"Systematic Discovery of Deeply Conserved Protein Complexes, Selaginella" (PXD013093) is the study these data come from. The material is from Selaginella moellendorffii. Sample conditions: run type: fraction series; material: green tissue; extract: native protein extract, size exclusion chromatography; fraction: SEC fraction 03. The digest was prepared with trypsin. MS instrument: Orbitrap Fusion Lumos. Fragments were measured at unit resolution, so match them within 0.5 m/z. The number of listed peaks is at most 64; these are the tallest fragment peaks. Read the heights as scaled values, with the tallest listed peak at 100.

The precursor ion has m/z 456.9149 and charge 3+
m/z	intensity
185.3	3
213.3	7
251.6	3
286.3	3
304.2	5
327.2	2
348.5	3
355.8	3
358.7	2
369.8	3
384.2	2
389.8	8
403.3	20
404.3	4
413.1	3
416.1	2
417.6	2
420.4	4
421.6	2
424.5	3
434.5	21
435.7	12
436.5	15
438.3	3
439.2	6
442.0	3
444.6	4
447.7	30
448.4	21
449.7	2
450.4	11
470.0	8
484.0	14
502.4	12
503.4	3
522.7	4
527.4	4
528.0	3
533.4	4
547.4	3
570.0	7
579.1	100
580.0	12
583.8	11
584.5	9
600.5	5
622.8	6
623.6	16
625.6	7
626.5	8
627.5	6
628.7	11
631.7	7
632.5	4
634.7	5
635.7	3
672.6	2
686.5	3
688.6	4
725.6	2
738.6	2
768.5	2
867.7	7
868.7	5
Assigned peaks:
185.3	a2
213.3	b2
286.3	y2-H2O
304.2	y2
369.8	b7^2+
403.3	y3
404.3	y3 isotope
434.5	b8^2+
484.0	b9^2+
502.4	y4
503.4	y4 isotope
533.4	b10^2+
579.1	y10^2+
628.7	y11^2+
688.6	y6
738.6	b7
Best match: LVLHM(+15.99)AGEVVER
Est. probability: 99%
PTMs: oxidation on M5
Molecular formula: C59H101N17O18S
Calculated monoisotopic mass: 1367.7231 Da
Precursor mass error: -0.2 ppm
Explained intensity: 42%
Bonds covered: 7 of 11
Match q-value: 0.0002
Measured neutral mass: 1367.723 Da
Residues whose order the peaks leave open: L3-A6, E11-R12